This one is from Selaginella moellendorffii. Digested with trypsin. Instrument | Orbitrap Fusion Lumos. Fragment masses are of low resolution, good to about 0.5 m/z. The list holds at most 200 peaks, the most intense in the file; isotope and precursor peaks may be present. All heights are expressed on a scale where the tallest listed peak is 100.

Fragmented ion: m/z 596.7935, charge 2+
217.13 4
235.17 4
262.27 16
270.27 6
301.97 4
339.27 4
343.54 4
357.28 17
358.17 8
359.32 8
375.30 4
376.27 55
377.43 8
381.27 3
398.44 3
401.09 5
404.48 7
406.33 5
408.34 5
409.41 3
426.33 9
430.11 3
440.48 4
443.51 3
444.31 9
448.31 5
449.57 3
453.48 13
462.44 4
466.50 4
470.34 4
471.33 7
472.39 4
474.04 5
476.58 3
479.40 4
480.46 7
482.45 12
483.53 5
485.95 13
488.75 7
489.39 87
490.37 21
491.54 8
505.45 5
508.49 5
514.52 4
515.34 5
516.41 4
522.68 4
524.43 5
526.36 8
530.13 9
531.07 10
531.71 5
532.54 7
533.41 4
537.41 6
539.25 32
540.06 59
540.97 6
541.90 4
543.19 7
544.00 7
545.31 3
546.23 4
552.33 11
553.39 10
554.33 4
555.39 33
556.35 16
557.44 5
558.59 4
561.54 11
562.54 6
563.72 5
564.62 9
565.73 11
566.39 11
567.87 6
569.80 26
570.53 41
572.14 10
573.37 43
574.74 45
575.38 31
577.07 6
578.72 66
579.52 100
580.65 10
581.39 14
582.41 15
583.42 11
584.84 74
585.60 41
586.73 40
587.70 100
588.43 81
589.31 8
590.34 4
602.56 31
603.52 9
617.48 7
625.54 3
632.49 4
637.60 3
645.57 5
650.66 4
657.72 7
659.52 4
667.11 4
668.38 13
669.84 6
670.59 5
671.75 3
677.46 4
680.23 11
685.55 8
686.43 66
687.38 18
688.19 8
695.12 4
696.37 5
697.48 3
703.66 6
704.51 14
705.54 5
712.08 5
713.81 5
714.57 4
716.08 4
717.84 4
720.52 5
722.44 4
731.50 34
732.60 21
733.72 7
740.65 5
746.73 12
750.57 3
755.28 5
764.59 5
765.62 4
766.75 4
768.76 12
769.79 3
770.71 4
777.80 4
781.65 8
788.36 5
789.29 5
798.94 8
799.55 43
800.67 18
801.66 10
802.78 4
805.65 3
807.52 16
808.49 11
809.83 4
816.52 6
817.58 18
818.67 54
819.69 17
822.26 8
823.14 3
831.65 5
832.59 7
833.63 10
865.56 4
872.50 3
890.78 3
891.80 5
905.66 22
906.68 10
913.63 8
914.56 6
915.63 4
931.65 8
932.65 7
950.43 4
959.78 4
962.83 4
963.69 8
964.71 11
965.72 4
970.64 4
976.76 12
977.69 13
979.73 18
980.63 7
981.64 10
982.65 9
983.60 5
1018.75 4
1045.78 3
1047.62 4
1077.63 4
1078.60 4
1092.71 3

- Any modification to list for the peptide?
  No, none.

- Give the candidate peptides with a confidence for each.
  ESASSEILNSR (99%)

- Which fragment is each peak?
  262.27,y2
376.27,y3
489.39,y4
602.56,y5
731.50,y6
818.67,y7
905.66,y8
453.48,y8++
976.76,y9
217.13,b2
375.30,b4
704.51,b7
817.58,b8
931.65,b9
359.32,y3-NH3
270.27,b3-H2O
357.28,b4-H2O
444.31,b5-H2O
573.37,b6-H2O
686.43,b7-H2O
799.55,b8-H2O
587.70,parent-H2O++
377.43,y3 isotope
490.37,y4 isotope
603.52,y5 isotope
687.38,b7-H2O isotope
705.54,b7 isotope
732.60,y6 isotope
800.67,b8-H2O isotope
819.69,y7 isotope
906.68,y8 isotope

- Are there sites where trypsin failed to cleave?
  No missed cleavages.

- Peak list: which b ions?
  b2, b4, b7, b8 and b9.